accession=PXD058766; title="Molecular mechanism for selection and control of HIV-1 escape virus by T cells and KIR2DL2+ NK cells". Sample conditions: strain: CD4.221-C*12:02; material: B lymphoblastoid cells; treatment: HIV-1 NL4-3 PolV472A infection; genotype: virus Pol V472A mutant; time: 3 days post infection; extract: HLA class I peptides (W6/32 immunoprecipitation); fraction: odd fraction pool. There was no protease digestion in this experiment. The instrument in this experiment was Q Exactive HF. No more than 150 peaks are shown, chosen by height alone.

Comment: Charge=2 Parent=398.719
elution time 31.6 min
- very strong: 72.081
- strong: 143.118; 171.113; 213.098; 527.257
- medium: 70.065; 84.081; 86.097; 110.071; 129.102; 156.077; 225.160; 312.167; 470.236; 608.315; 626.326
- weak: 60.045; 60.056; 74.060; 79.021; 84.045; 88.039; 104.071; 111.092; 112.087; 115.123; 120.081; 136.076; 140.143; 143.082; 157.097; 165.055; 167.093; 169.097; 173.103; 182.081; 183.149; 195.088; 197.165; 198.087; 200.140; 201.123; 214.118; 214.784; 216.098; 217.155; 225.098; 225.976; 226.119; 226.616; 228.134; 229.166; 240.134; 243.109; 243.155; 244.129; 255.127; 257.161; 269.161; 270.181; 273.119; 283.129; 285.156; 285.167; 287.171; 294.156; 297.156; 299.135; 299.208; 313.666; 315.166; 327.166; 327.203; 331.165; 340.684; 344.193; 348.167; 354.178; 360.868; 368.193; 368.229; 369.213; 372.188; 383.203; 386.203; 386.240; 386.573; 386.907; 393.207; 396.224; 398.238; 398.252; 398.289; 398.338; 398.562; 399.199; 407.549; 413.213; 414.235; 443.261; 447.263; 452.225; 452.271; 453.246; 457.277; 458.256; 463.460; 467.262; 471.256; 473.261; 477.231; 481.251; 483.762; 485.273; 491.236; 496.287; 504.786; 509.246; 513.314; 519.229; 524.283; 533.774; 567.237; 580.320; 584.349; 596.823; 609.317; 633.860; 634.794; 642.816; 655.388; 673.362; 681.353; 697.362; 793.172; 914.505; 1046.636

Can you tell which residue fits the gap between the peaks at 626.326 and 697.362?
Delta = 71.036; match: alanine (A) (residue mass 71.037).

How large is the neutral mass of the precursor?
795.423 Da, calculated as (m/z − 1.00728) × 2.

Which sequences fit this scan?
VAVGSAVGH (0.95)

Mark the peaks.
y1 at 156.077 | y2 at 213.098 | y3 at 312.167 | y4 at 383.203 | y5 at 470.236 | y6 at 527.257 | y7 at 626.326 | y7++ at 313.666 | y8 at 697.362 | b2 at 171.113 | b3 at 270.181 | b4 at 327.203 | b5 at 414.235 | b6 at 485.273 | y2-H2O at 195.088 | y3-H2O at 294.156 | y5-H2O at 452.225 | y5-H2O++ at 226.616 | y6-H2O at 509.246 | y6-H2O++ at 255.127 | y7-H2O at 608.315 | b5-H2O at 396.224 | b6-H2O at 467.262 | a2 at 143.118 | a4 at 299.208 | a5 at 386.240 | a6 at 457.277 | VG-CO internal at 129.102 | VG internal at 157.097 | GSA-H2O internal at 198.087 | GSA internal at 216.098 | VGS-H2O internal at 226.119 | AVG internal at 228.134 | VGS internal at 244.129 | AVGS internal at 315.166 | immonium S at 60.045 | immonium V at 72.081 | immonium H at 110.071 | y7-H2O 13C at 609.317

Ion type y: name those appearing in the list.
y1, y2, y3, y4, y5, y6, y7 and y8.

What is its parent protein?
Coiled-coil-helix-coiled-coil-helix domain-containing protein 2 (CHCHD2, Q9Y6H1, Homo sapiens), residues 66 to 74; the same sequence is also encoded elsewhere (other genes: 2).